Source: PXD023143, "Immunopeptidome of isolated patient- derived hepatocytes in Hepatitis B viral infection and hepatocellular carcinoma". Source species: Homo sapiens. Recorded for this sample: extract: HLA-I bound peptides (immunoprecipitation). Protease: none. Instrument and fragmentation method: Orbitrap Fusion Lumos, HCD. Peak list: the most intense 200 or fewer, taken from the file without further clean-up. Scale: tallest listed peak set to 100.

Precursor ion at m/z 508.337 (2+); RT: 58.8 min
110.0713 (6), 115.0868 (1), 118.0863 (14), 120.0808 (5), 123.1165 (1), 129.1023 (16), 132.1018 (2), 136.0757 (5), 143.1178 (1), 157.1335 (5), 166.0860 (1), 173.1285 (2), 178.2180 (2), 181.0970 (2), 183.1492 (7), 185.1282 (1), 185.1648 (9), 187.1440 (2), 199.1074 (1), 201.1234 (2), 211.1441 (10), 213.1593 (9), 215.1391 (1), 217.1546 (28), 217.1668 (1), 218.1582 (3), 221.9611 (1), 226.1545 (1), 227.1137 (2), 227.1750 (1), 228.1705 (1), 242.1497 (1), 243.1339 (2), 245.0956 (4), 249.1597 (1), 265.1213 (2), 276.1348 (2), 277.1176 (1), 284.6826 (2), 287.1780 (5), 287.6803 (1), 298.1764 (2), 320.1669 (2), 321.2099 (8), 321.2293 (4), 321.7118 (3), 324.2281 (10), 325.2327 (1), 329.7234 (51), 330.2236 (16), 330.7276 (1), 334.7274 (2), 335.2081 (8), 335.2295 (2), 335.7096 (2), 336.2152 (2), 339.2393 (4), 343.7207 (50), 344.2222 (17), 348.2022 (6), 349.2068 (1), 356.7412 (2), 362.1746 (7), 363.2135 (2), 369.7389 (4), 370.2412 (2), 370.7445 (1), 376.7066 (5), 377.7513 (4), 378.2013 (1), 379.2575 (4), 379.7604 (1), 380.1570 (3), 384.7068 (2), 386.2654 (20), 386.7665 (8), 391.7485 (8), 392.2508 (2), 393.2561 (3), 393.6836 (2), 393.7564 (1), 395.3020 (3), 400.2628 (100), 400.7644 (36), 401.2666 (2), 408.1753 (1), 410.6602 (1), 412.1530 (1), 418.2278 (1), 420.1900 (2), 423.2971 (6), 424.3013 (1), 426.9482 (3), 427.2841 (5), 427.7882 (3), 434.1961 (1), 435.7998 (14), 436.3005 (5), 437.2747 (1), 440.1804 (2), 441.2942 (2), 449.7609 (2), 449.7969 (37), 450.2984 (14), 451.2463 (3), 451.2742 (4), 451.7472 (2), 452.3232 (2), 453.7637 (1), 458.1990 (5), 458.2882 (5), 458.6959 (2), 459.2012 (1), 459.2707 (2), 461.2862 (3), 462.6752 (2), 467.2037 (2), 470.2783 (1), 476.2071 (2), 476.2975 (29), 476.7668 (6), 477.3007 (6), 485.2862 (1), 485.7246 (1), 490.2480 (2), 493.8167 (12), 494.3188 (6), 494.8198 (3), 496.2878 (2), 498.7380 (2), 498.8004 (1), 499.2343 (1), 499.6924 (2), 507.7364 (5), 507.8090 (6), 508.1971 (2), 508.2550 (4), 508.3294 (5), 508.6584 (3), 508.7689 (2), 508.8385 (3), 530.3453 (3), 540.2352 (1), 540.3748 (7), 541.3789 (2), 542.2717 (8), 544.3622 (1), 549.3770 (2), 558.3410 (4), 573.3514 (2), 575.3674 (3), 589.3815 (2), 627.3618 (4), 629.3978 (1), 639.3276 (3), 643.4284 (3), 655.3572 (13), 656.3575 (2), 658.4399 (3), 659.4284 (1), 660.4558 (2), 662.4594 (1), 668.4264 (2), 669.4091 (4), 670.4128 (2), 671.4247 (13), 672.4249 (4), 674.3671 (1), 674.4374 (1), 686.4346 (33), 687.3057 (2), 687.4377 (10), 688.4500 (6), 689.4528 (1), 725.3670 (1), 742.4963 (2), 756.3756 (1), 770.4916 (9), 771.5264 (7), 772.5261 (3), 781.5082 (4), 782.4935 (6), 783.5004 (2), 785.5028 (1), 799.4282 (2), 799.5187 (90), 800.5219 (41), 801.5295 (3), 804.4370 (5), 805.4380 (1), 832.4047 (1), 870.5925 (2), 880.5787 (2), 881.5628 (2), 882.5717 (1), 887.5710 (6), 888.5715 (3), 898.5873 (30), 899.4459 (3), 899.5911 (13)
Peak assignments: y1 = 118.0863; y2 = 217.1546; y5 = 540.3748; y8 = 887.5710; b2 = 226.1545; b3 = 339.2393; b4 = 476.2975; b5 = 573.3514; b5^2 = 287.1780; b6 = 686.4346; b6^2 = 343.7207; b7 = 799.5187; b7^2 = 400.2628; b8 = 898.5873; b8^2 = 449.7969; b3-18 = 321.2293; b4-18 = 458.2882; b4-17 = 459.2707; b6-18 = 668.4264; b6-17 = 669.4091; b6-17^2 = 335.2081; b7-18 = 781.5082; b7-17 = 782.4935; b7-17^2 = 391.7485; b8-18 = 880.5787; b8-17 = 881.5628; a6 = 658.4399; a7 = 771.5264; a8 = 870.5925; internal-PL-28 = 183.1492; internal-LV-28 = 185.1648; internal-PL = 211.1441; internal-LV = 213.1593; internal-LL = 227.1750; internal-PLL = 324.2281; internal-PLH = 348.2022; internal-PLLV = 423.2971; internal-LHPL = 461.2862; internal-PLHPL = 558.3410; internal-PLHPLL = 671.4247; immonium H = 110.0713; y2 iso1 = 218.1582; b5^2 iso1 = 287.6803; internal-PLL iso1 = 325.2327; b6-17^2 iso1 = 335.7096; b6^2 iso1 = 344.2222; internal-PLH iso1 = 349.2068; b7-17^2 iso1 = 392.2508; b7^2 iso1 = 400.7644; b7^2 iso2 = 401.2666; internal-PLLV iso1 = 424.3013; b8^2 iso1 = 450.2984; b4 iso1 = 477.3007; y5 iso1 = 541.3789; b6-17 iso1 = 670.4128; internal-PLHPLL iso1 = 672.4249; b6 iso1 = 687.4377; a7 iso1 = 772.5261; b7-17 iso1 = 783.5004; b7 iso1 = 800.5219; b7 iso2 = 801.5295; b8-17 iso1 = 882.5717; y8 iso1 = 888.5715; b8 iso1 = 899.5911
Candidate: KPLHPLLVV
Match probability: 99%
Matched intensity: 61% | Cleavages seen: 8 of 8 | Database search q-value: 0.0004 | From protein: Zinc phosphodiesterase ELAC protein 2 (ELAC2, Q9BQ52) | Position in protein: 571-579 | Taxon: Homo sapiens | Measured neutral mass: 1014.659 Da
Likely also present: AIYHGIPM[Oxidation]V (2+, m/z 508.77): b2 = 185.1282; y2 = 265.1213; y3 = 362.1746; b5 = 542.2717; b6 = 655.3572; y7 = 832.4047; b8 = 899.4459